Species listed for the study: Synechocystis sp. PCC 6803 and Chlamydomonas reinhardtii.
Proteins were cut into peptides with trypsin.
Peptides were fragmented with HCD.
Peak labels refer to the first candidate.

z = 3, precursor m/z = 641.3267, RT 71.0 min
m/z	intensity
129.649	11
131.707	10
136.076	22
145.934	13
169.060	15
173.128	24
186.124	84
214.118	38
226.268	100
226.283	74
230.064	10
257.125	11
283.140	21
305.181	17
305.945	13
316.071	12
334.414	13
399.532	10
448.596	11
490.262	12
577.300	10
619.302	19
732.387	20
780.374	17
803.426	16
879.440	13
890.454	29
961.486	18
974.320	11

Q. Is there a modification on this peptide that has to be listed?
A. No, none.

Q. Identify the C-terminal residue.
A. Lysine, written K.

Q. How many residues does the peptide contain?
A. A total of 18 residues.

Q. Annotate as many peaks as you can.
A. 305.181 (y3); 490.262 (y5); 619.302 (y6); 732.387 (y7); 803.426 (y8); 890.454 (y9); 214.118 (b2); 577.300 (b5); 283.140 (b3-H2O); 186.124 (a2); 961.486 (parent²⁺); 257.125 (internal QQ); 136.076 (immonium Y)

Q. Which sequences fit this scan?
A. NVSIYQQQASALEANASK (0.99)

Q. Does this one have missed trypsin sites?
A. No missed sites.

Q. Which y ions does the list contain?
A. y3, y5, y6, y7, y8 and y9.